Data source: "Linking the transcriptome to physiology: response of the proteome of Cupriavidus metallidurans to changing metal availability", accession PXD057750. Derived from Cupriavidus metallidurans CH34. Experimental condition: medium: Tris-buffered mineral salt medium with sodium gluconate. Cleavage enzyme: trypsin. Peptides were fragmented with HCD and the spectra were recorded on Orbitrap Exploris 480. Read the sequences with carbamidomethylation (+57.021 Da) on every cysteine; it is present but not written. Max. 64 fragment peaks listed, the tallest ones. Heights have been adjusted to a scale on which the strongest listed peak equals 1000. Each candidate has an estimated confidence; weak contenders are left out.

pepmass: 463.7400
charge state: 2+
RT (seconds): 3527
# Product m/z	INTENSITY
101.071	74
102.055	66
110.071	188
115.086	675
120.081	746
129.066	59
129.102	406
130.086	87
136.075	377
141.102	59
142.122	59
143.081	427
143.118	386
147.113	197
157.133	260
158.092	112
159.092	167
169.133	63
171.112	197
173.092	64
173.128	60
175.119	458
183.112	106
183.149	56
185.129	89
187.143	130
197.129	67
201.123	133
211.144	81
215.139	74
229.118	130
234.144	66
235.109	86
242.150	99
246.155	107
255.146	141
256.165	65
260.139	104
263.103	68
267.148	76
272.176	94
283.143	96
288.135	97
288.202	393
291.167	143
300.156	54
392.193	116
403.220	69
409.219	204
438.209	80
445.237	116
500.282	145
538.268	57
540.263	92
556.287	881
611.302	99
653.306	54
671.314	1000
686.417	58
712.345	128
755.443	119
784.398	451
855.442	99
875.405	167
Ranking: {"AALDFYAR": 0.99}
Theoretical neutral mass: 925.4658 Da
Error: -0.3 ppm
Matched intensity: 56%
Cleavages seen: 7 of 7
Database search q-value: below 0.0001
From protein: VOC domain-containing protein (Rmet_2982, Q1LJ21)
Precursor neutral mass: 925.465 Da
Order taken from the database: none
Fragment matches:
175.12 → y1
246.16 → y2
409.22 → y3
556.29 → y4
671.31 → y5
784.40 → y6
855.44 → y7
143.08 → b2
256.17 → b3
158.09 → y1-NH3
392.19 → y3-NH3
653.31 → y5-H2O
115.09 → a2
157.13 → internal AL-CO
185.13 → internal AL
201.12 → internal LD-CO
229.12 → internal LD
235.11 → internal YA
263.10 → internal DF
300.16 → internal ALD
120.08 → immonium F
136.08 → immonium Y
Probably co-isolated: ITWLYTAHNNR, 3+, precursor 463.57. Ions: b2 215.14, y4 540.26, y5 611.30, y6 712.35, y7 875.41